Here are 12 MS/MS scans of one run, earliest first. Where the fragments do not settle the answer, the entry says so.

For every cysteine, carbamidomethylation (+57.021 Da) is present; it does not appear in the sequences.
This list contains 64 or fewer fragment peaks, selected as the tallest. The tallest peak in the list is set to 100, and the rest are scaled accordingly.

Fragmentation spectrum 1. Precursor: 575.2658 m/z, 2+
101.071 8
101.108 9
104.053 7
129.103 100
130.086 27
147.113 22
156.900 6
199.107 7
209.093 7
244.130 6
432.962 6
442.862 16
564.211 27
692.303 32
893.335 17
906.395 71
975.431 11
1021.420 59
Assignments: {"y_1": 147.113, "y_8": 1021.420, "y_1-H2O": 129.103, "y_1-NH3": 130.086, "a_1": 101.108, "immonium Q": 101.071}
Best match: KQLEDDNCK
Confidence: moderate, 75%
Alternative assignments: other (very low, 25%)
Observed mass: 1148.517 Da

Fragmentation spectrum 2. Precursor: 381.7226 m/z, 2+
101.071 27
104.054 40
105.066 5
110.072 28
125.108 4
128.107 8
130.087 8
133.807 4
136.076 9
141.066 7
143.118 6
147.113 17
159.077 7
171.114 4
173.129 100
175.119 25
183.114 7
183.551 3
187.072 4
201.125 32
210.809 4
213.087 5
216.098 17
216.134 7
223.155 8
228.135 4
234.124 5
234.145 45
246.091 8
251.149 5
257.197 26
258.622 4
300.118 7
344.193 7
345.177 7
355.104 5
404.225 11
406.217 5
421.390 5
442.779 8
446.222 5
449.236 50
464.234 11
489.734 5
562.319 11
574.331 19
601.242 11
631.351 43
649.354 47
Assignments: {"y_1": 147.113, "y_2": 234.145, "y_5": 449.236, "y_6": 562.319, "y_7": 649.354, "b_2": 201.125, "y_1-NH3": 130.087, "y_2-H2O": 216.134, "b_2-H2O": 183.114, "a_2": 173.129, "internal SA-H2O": 141.066, "internal LG-CO": 143.118, "internal SA": 159.077, "internal LG": 171.114, "internal GSA": 216.098, "internal SLGS": 345.177}
Best match: ISLGSASK
Confidence: moderate, 80%
Alternative assignments: other (very low, 20%)
Observed mass: 761.431 Da

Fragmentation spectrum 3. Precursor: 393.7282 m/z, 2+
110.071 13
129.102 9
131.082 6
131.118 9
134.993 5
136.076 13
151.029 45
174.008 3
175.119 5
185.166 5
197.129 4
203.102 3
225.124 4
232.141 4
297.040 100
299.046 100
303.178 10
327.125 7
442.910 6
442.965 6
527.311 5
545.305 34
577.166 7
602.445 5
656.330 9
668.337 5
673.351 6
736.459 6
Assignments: {"y_1": 175.119, "y_2": 232.141, "y_3": 303.178, "y_5": 545.305, "b_2-NH3": 225.124}
Best match: IQLEAGR
Confidence: high, 90%
Mods: none | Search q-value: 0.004 | Observed mass: 785.442 Da

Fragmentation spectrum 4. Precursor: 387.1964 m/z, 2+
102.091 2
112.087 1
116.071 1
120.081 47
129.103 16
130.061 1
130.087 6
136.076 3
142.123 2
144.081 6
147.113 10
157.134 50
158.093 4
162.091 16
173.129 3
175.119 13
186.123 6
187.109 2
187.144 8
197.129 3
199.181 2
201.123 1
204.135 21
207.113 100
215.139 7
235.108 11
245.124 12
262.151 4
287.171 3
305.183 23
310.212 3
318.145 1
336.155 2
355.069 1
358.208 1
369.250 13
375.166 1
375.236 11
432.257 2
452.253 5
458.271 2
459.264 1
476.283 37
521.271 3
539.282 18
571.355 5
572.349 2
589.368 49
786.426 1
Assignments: {"y_1": 147.113, "y_2": 204.135, "y_3": 305.183, "y_4": 452.253, "y_5": 539.282, "b_2": 235.108, "y_1-H2O": 129.103, "y_1-NH3": 130.087, "y_2-H2O": 186.123, "y_2-NH3": 187.109, "y_3-H2O": 287.171, "y_5-H2O": 521.271, "a_2": 207.113, "internal SFT-H2O": 318.145, "internal SFT": 336.155, "immonium F": 120.081}
Best match: SFSFTGK
Confidence: moderate, 70%
Alternative assignments: AYYATGK (very low, 20%)
Observed mass: 772.378 Da

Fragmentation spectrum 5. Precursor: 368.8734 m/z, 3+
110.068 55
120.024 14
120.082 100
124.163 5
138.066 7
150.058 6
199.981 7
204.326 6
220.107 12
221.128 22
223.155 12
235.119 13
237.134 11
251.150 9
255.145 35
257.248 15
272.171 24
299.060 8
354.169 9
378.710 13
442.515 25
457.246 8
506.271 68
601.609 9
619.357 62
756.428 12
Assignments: nothing assigned
Best match: unknown
Observed mass: 1103.598 Da

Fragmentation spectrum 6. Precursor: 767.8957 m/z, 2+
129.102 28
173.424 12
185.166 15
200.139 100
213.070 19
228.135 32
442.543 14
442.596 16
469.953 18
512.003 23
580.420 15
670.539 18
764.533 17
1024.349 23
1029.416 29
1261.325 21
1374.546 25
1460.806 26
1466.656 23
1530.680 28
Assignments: nothing assigned
Best match: not identified
Observed mass: 1533.777 Da

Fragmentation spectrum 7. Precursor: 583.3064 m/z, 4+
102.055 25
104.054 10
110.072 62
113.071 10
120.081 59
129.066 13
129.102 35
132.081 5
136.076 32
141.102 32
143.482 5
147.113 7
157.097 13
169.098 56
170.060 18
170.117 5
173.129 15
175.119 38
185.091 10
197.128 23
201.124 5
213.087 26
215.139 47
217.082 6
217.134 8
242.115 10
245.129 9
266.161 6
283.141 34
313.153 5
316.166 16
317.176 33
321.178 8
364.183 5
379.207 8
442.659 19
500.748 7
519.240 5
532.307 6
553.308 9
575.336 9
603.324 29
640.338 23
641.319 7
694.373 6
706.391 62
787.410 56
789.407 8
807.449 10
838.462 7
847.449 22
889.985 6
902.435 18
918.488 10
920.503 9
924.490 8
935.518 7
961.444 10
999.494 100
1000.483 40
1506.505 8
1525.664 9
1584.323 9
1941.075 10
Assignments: {"y_1": 175.119, "y_4": 553.308, "y_5": 640.338, "y_6": 787.410, "y_7": 902.435, "y_8": 999.494, "y_11^2": 641.319, "b_5-H2O": 603.324, "b_7-H2O": 847.449, "b_8-H2O": 918.488, "a_1": 102.055, "a_2": 215.139, "internal PA-CO": 141.102, "internal PA": 169.098, "internal PD-CO": 185.091, "internal PD": 213.087, "internal PF-CO": 217.134, "internal PF": 245.129, "internal PAN": 283.141, "internal PFA": 316.166, "internal LQH": 379.207, "immonium H": 110.072, "immonium F": 120.081, "immonium Y": 136.076}
Best match: EILQHPFALPANPDFSSYKR
Confidence: high, 90%
Mods: none | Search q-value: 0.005 | Observed mass: 2329.196 Da

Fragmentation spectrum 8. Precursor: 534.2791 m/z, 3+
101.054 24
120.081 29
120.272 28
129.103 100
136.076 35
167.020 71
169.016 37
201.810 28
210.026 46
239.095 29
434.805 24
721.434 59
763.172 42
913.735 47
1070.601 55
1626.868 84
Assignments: nothing assigned
Best match: none found
Observed mass: 1599.815 Da

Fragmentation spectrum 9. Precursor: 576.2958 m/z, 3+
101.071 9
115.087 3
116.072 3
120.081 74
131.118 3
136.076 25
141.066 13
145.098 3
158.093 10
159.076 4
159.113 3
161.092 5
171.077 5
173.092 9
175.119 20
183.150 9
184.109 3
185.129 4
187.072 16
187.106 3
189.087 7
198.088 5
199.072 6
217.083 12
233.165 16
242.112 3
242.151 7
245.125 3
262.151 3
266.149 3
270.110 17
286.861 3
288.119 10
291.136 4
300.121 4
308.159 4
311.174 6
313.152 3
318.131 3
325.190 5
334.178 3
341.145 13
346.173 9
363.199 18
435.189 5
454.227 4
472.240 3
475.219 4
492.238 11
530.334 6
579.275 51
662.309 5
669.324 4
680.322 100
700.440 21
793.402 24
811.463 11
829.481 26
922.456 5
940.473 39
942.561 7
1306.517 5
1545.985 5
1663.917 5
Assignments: nothing assigned
Best match: unknown
Observed mass: 1725.866 Da
Part of the spectrum fits: ADTALQSVFITSETSR (3+, m/z 575.96): y_1 175.119, b_2 187.072, y_2 262.151, b_3 288.119, y_3 363.199, b_5 472.240, y_4 492.238, y_5 579.275, y_6 680.322, y_7 793.402, y_8 940.473

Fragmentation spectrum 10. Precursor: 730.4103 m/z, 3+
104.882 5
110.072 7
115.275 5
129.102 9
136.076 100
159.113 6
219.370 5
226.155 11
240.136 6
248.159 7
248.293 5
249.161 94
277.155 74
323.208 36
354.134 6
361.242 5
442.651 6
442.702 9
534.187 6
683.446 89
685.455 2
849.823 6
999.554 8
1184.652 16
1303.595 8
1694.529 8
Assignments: {"y_2": 248.159, "y_3": 361.242, "y_6": 683.446, "y_11": 1184.652, "b_2": 277.155, "y_1-H2O": 129.102, "a_2": 249.161, "internal PK": 226.155, "internal PPK": 323.208, "immonium Y": 136.076}
Best match: LYILSGTGSISVDAEPPKITK
Confidence: high, 90%
Mods: none | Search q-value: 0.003 | Observed mass: 2188.209 Da

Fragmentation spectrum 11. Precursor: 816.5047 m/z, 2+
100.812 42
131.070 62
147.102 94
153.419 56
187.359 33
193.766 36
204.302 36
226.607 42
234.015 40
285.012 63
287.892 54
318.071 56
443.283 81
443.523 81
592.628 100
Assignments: nothing assigned
Best match: no reliable match
Observed mass: 1630.995 Da

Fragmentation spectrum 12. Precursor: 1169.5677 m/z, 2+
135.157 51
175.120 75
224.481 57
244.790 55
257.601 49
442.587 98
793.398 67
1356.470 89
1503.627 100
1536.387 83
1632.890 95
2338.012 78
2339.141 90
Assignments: nothing assigned
Best match: unknown
Observed mass: 2337.121 Da

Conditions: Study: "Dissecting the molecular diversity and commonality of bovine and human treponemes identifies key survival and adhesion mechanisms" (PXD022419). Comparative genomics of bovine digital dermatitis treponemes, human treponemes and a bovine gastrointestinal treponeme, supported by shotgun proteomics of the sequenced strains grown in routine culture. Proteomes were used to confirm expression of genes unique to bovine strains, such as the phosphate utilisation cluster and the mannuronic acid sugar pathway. Sample details: material: cell pellet. Digestion protease: trypsin. The mass spectrometer used for acquisition was Q Exactive.